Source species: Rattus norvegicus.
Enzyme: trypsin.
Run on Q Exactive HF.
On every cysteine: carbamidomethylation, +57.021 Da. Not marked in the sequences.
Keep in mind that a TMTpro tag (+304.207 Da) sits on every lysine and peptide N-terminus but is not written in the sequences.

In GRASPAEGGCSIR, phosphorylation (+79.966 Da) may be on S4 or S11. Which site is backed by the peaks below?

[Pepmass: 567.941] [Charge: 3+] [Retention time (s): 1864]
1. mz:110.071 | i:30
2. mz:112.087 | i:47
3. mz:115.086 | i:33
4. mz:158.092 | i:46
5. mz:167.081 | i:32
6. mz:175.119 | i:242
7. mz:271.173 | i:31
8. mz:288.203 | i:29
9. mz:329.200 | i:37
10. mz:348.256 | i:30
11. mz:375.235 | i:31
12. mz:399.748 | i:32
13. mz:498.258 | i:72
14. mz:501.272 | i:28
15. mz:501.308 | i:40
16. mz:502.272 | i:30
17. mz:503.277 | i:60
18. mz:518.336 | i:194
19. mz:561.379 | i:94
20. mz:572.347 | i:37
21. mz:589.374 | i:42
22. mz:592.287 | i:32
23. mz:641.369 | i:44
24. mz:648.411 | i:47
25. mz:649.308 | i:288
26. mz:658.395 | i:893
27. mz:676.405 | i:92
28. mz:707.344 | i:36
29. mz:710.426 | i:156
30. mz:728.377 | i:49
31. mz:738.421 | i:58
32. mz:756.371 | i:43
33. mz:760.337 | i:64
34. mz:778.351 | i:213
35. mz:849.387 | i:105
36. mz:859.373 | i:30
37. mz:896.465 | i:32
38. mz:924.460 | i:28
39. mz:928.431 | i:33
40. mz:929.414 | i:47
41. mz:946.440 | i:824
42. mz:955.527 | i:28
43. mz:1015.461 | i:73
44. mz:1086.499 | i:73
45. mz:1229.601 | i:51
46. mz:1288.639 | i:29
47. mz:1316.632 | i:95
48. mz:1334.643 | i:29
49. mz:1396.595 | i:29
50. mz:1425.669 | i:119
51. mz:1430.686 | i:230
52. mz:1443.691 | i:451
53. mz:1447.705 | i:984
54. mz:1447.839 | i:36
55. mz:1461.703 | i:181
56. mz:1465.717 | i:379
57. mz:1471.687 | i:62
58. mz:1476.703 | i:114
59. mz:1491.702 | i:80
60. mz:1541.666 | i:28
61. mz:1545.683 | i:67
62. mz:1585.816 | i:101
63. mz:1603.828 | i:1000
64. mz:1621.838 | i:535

With the modification on S4 there is a fit to y6 at 649.308, y7 at 778.351 and y9 at 946.440; with it on S11 there is not. Answer: S4 (GRAS[+79.9663]PAEGGCSIR).

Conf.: 0.99
Peak identities: [(658.395, "b4-H3PO4"), (946.440, "y9"), (649.308, "y6"), (175.119, "y1"), (778.351, "y7"), (518.336, "b2"), (849.387, "y8"), (1316.632, "b11-H3PO4"), (561.379, "a3"), (1086.499, "y11-H3PO4"), (1015.461, "y10-H3PO4"), (760.337, "y7-H2O"), (1229.601, "b10-H3PO4"), (728.377, "a4"), (929.414, "y9-NH3"), (112.087, "immonium R-NH3"), (158.092, "y1-NH3"), (756.371, "b4"), (589.374, "b3"), (501.308, "b2-NH3"), (572.347, "b3-NH3"), (928.431, "y9-H2O"), (896.465, "a6"), (592.287, "y5"), (271.173, "y2-NH3"), (375.235, "y3"), (288.203, "y2"), (1396.595, "b11-H2O"), (955.527, "b7-H3PO4"), (924.460, "b6")]